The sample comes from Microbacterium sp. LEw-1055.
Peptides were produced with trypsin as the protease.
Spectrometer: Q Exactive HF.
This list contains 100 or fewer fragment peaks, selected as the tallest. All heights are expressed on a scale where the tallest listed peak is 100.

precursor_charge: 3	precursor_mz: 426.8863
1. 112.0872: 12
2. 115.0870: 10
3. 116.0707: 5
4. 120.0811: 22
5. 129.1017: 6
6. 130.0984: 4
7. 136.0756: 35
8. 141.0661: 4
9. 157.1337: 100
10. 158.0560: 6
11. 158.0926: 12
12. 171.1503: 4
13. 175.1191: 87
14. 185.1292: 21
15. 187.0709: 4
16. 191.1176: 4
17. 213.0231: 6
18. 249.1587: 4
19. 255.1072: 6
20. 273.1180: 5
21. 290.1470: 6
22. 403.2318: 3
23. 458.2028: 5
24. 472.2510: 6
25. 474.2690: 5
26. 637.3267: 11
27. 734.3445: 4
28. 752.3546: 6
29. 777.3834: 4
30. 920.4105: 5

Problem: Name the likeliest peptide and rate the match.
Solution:
- ALADRDYALDR | 99%

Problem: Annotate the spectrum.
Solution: 157.1337 -> a2, 175.1191 -> y1, 136.0756 -> Imm-Y, 185.1292 -> b2, 158.0926 -> y1-NH3, 112.0872 -> Imm-R-NH3, 637.3267 -> y5, 290.1470 -> y2, 752.3546 -> y6, 458.2028 -> internal ADRD, 273.1180 -> y2-NH3, 474.2690 -> y4, 734.3445 -> y6-H2O, 187.0709 -> internal AD, 403.2318 -> y3